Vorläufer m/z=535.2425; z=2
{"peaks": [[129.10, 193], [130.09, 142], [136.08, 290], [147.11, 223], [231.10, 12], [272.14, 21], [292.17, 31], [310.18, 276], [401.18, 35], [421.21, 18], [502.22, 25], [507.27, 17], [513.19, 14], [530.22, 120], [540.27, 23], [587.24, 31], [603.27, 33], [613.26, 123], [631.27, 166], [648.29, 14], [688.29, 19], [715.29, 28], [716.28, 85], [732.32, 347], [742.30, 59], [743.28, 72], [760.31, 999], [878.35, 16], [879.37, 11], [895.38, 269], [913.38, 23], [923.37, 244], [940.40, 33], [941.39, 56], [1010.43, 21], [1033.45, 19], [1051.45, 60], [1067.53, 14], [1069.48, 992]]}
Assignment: RDEETEYK [confident]
Modified residues: none | Formula: C44H68N12O19 | Calculated monoisotopic mass: 1068.4724 Da | Precursor error: -1.8 ppm | Order not shown by the fragments: none
Ion assignments: 129.10 y1-H2O, 130.09 y1-NH3, 136.08 Y immonium, 147.11 y1, 231.10 internal ET, 272.14 b2, 292.17 y2-H2O, 310.18 y2, 401.18 b3, 421.21 y3-H2O, 502.22 a4, 513.19 b4-NH3, 530.22 b4, 540.27 y4, 603.27 a5, 613.26 b5-H2O, 631.27 b5, 732.32 a6, 742.30 b6-H2O, 743.28 b6-NH3, 760.31 b6, 895.38 a7, 913.38 y7, 923.37 b7, 1069.48 p

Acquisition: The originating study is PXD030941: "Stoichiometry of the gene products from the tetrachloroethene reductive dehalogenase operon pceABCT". The protein sample was treated with trypsin for digestion. Source instrument: Orbitrap Exploris 480.